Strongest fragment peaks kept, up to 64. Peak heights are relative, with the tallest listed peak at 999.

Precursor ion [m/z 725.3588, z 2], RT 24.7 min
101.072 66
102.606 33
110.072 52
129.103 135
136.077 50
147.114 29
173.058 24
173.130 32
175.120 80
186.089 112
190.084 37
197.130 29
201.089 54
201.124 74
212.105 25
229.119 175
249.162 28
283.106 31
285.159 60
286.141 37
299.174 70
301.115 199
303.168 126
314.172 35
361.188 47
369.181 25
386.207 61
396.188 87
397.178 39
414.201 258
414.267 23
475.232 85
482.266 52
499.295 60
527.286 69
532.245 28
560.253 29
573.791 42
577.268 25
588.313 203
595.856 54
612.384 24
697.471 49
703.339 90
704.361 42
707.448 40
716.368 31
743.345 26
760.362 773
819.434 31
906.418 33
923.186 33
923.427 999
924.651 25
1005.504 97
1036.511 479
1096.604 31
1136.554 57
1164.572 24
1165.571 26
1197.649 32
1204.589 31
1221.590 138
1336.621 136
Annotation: 101.072: Q immonium | 136.077: Y immonium | 173.058: internal DG | 175.120: y(1) | 186.089: internal GQ | 201.124: a(2) | 229.119: b(2) | 285.159: internal ING | 286.141: b(3) | 299.174: internal GQL | 301.115: internal DGQ | 361.188: y(3) | 386.207: a(4) | 396.188: b(4)-H2O | 397.178: b(4)-NH3 | 414.201: b(4) | 475.232: y(4) | 527.286: b(5) | 588.313: y(5) | 703.339: y(6) | 760.362: y(7) | 923.427: y(8) | 1036.511: y(9) | 1164.572: y(10) | 1165.571: y(10) iso1 | 1221.590: y(11) | 1336.621: y(12)
Top hit: IDGQLYGDINGER
Estimated confidence: 0.99
Calculated mass: 1448.6896 Da
Cleavages seen: 11 of 12
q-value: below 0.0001
Measured neutral mass: 1448.703 Da
Residues the ladder does not order: G11-E12

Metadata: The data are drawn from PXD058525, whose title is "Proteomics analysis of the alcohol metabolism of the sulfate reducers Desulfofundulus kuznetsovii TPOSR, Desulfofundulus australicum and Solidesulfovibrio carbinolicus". Conditions of this sample: material: cells; genotype: wild type; treatment: electron donor: methanol; dose: 20 mM; medium: sulfate basal medium with cobalt and vitamin B12; time: mid-exponential phase. The proteins were cleaved with trypsin. The spectra come from Orbitrap Exploris 480, and fragmentation was by HCD.